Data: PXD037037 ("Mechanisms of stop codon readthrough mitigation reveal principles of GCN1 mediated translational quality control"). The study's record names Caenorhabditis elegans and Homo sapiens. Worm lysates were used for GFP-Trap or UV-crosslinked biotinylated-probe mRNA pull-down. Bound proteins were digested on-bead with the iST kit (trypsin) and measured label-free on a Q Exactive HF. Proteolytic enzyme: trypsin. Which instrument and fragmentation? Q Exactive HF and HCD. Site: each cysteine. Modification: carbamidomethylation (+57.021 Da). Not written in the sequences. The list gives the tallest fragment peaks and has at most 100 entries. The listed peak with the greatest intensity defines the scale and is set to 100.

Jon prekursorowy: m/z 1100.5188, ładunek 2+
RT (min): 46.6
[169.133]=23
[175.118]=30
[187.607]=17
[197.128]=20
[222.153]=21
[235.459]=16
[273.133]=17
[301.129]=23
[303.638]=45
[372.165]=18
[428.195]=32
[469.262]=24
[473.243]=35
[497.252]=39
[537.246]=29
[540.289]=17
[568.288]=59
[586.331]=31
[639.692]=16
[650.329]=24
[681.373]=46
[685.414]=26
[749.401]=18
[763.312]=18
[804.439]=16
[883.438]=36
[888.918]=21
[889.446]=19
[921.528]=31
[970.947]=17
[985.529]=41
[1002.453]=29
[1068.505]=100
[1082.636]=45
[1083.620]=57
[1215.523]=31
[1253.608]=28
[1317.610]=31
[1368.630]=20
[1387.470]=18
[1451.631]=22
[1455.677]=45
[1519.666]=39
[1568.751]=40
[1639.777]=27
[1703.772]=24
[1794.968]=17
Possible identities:
- PVYHALSDCGDHVVIM(ox)NTR 0.99
Formula: C93H146N28O30S2
Precursor error: +1.3 ppm
Backbone bonds with an ion: 10 of 18
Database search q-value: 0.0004
Protein: Large ribosomal subunit protein uL13m (MRPL13, Q9BYD1)
Residues: 45-63
Organism: Homo sapiens
Assignments: {"y1": 175.118, "y4": 537.246, "y5": 650.329, "y6": 749.401, "y8": 985.529, "y11": 1317.610, "y13": 1519.666, "y15": 1703.772, "y17^2+": 1002.453, "b2": 197.128, "b4": 497.252, "b5": 568.288, "b6": 681.373, "b8": 883.438, "b11": 1215.523, "b13": 1451.631, "y5-64": 586.331, "y8-64": 921.528, "y11-64": 1253.608, "y12-64": 1368.630, "y14-64": 1568.751, "a2": 169.133, "internal-YHA": 372.165}